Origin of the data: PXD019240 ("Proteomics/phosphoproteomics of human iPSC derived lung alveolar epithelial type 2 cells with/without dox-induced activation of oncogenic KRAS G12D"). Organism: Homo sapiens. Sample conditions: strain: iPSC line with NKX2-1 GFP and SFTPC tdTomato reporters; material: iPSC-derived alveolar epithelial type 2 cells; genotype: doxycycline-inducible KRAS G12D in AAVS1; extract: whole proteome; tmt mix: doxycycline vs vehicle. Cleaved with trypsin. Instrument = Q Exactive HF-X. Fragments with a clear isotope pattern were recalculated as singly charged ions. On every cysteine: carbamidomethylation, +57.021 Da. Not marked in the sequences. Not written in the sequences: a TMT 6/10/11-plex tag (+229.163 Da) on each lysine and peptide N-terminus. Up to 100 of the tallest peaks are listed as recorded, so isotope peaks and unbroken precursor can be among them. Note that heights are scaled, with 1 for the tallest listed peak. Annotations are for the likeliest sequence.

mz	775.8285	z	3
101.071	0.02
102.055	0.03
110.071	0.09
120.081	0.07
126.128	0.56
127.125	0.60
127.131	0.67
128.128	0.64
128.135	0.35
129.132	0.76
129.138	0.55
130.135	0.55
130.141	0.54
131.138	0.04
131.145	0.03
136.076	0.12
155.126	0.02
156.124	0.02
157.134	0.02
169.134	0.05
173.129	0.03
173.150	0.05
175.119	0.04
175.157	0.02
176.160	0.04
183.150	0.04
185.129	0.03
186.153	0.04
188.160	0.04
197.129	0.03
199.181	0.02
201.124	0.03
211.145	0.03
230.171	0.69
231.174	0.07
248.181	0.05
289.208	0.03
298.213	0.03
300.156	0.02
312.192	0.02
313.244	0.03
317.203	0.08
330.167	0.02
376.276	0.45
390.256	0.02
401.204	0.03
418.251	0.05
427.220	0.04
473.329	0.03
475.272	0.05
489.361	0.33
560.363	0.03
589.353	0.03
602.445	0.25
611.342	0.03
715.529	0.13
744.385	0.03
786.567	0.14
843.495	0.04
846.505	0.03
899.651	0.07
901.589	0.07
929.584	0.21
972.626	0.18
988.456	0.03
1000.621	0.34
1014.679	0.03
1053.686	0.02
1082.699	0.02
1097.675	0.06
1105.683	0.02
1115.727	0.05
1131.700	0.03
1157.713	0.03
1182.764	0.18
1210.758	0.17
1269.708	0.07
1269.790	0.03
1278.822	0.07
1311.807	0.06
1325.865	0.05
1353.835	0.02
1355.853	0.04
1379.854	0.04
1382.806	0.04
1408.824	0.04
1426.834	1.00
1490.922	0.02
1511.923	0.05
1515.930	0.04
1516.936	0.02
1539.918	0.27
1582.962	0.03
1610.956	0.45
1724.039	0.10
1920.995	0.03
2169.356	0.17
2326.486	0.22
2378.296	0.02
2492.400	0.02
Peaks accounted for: y1 376.276, y2 489.361, y3 602.445, y4 715.529, y5 786.567, y6 899.651, y7 1014.679, y8 1115.727, y10 1325.865, b1 317.203, b2 418.251, b3 475.272, b5 929.584, b6 1000.621, b7 1097.675, b8 1210.758, b9 1311.807, b10 1426.834, b11 1539.918, b12 1610.956, b13 1724.039, b10-H2O 1408.824, a1 289.208, a2 390.256, a5 901.589, a6 972.626, a8 1182.764, a11 1511.923, a12 1582.962, int. IA-CO 157.134, int. PI-CO 183.150, int. IA 185.129, int. PI 211.145, int. IAI 298.213, int. DIA 300.156, int. PIT 312.192, int. ITD 330.167, int. TDIA 401.204, int. PITD 427.220, int. PITDIA 611.342, tag ion 230.171, reporter 126.128, reporter 127.125, reporter 127.131, reporter 128.128, reporter 128.135, reporter 129.132, reporter 129.138, reporter 130.135, reporter 130.141, reporter 131.138, reporter 131.145, tag ion 13C 231.174
Best match: STGPKAPITDIAIIIK
Confidence: near certain, 99%
Modifications: only the fixed ones | Calculated monoisotopic mass: 2324.4652 Da | Share of listed intensity explained: 85% | Protein match: DENN domain-containing protein 4C (DENND4C, Q5VZ89) | Organism: Homo sapiens | Precursor neutral mass: 2324.464 Da | Order not fixed by the main ion series: P4-K5